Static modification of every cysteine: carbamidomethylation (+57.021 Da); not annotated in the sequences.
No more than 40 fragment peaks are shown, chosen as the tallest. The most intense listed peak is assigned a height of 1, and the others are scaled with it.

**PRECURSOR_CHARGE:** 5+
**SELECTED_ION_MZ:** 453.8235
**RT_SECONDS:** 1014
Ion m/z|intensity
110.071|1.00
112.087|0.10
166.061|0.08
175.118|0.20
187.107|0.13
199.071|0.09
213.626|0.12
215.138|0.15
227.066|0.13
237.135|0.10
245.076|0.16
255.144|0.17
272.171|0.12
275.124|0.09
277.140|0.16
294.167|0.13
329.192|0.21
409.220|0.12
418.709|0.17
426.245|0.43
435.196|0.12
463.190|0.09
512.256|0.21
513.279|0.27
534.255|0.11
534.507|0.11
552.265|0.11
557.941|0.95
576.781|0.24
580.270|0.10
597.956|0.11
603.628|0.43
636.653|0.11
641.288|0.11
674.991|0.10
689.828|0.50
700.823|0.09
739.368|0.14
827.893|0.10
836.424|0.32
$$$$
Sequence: LEDVHHRPECRPPESPGPR (confidence 99%)
PTMs: only the fixed ones
Molecular formula: C95H149N33O30S
Monoisotopic mass: 2264.0869 Da
Precursor error: -2.5 ppm
Explained intensity: 81%
Backbone bonds with an ion: 14 of 18
Neutral mass: 2264.081 Da
Order not fixed by the main ion series: L1-E2, P8-E9, C10-R11, P13-E14
Ions assigned:
imm(H) 110.071
imm(R-17) 112.087
y1 175.118
y4^2 213.626
a2 215.138
int. ED-18 227.066
int. VH 237.135
int. ED 245.076
y2-17 255.144
y2 272.171
int. HH 275.124
int. HR 294.167
y3 329.192
y4-17 409.220
y4 426.245
y13^3 512.256
y5 513.279
y14^3 557.941
y10^2 576.781
y15^3 603.628
y16^3 636.653
y17^3 674.991
y12^2 689.828
y7 739.368
y14-17^2 827.893
y8 836.424

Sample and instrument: Recorded for this sample: run type: standard. Fragmentation | HCD. No biological sample was used; the peptides were synthesised.